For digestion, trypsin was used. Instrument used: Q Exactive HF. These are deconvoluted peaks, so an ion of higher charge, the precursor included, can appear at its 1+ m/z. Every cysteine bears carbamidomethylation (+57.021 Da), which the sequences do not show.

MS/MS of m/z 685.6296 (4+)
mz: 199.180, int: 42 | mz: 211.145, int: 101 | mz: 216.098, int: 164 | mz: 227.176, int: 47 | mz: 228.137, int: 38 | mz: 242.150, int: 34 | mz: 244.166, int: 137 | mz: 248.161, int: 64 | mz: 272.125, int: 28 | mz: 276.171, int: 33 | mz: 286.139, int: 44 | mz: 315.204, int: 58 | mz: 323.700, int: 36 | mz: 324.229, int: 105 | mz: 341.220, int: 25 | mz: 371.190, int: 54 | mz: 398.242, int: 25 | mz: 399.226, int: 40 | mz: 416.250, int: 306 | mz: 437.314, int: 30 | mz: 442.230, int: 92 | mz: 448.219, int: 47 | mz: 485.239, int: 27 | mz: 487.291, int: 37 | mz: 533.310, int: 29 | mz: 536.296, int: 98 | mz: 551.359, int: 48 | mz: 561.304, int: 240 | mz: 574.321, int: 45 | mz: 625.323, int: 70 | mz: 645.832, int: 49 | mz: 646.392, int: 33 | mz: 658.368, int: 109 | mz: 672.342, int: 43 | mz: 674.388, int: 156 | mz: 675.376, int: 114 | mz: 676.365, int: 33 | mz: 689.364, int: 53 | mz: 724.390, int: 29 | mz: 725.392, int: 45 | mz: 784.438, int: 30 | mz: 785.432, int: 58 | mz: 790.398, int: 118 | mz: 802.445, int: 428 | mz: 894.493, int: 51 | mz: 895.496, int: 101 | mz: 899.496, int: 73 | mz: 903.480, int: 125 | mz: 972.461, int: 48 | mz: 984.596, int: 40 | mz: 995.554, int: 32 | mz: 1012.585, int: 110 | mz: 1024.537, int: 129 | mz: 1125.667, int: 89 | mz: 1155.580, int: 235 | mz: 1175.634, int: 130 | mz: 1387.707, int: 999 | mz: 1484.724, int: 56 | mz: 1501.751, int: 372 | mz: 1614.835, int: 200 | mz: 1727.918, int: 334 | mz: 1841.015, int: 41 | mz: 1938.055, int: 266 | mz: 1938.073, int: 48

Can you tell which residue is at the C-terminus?
K, lysine.

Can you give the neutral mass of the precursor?
With 1.00728 as the proton mass, (m/z − 1.00728) × 4 = 2738.489 Da.

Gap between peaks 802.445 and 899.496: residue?
Here the gap is 97.051, a match for proline (P) with its residue mass of 97.053.

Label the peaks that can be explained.
y2 +TK (248.161), y4 +PA (416.250), y5 +A (487.291), y6 +S (574.321), y8 +DT (790.398), y9 +L (903.480), y12 +GSK (1175.634), y13++ +D (645.832), y14 +P (1387.707), y15 +N (1501.751), y16 +L (1614.835), y17 +L (1727.918), y18 +I (1841.015), y19 +P (1938.055), b2 +FK (276.171), b4 +GD (448.219), b5 +I (561.304), b6 +I (674.388), b7 +Q (802.445), b8 +P (899.496), b9 +I (1012.585), b10 +L (1125.667), y4-H2O (398.242), y4-NH3 (399.226), y15-NH3 (1484.724), b4-NH3++ (216.098), b7-H2O (784.438), b9-NH3 (995.554), a5 (533.310), a6 (646.392), internal-II-CO (199.180), internal-PI (211.145), internal-II (227.176), internal-LN (228.137), internal-IQ (242.150), internal-GDI (286.139), internal-PIL (324.229), internal-LLN (341.220), internal-PILL (437.314), internal-PDGSK (485.239), internal-PILLN (551.359)

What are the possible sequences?
FKGDIIQPILLNPDGSKLDTSAPATK [99%]

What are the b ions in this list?
b2, b4, b5, b6, b7, b8, b9 and b10.

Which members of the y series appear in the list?
y2, y4, y5, y6, y8, y9, y12, y13, y14, y15, y16, y17, y18 and y19.

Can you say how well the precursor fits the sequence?
The m/z calculates to 685.6286, so the error is +1.4 ppm.

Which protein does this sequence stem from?
Pyruvate carboxylase (BJF96_g10125, A0AA45AGV3), residues 525 to 550; number of other genes with the same peptide: 1.